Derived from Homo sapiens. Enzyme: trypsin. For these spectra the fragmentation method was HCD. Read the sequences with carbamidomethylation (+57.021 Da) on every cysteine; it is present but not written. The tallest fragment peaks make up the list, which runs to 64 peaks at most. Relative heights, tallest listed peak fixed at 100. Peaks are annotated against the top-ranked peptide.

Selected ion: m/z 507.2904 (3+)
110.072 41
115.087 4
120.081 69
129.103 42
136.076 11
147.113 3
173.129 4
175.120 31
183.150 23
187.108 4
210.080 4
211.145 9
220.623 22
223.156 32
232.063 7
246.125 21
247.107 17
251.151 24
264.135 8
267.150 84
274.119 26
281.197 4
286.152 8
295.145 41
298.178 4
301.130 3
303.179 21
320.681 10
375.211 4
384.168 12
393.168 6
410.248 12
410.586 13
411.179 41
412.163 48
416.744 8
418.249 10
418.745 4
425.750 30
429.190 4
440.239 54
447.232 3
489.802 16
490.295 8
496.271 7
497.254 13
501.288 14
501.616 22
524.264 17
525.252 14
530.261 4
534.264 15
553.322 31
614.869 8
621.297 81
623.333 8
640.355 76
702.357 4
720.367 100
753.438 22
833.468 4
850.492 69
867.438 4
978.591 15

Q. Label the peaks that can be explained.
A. 175.12 (y_1 +R) | 303.18 (y_2 +Q) | 440.24 (y_3 +H) | 220.62 (y_3++) | 553.32 (y_4 +L) | 640.36 (y_5 +S) | 320.68 (y_5++) | 753.44 (y_6 +L) | 850.49 (y_7 +P) | 425.75 (y_7++) | 978.59 (y_8 +K) | 489.80 (y_8++) | 614.87 (y_10++ +HI) | 410.25 (y_10+++) | 429.19 (b_3 +QYH) | 286.15 (y_2-NH3) | 623.33 (y_5-NH3) | 833.47 (y_7-NH3) | 416.74 (y_7-H2O++) | 274.12 (b_2-H2O) | 411.18 (b_3-H2O) | 412.16 (b_3-NH3) | 524.26 (b_4-H2O) | 525.25 (b_4-NH3) | 375.21 (b_6-H2O++) | 264.14 (a_2) | 501.29 (p-H2O+++) | 501.62 (p-NH3+++) | 183.15 (int PL-CO) | 211.15 (int PL) | 223.16 (int HI-CO) | 251.15 (int HI) | 298.18 (int PLS) | 301.13 (int YH) | 110.07 (immonium H) | 136.08 (immonium Y) | 410.59 (y_10+++ 13C)

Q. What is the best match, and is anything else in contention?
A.
1. QYHIKPLSLHQR	0.99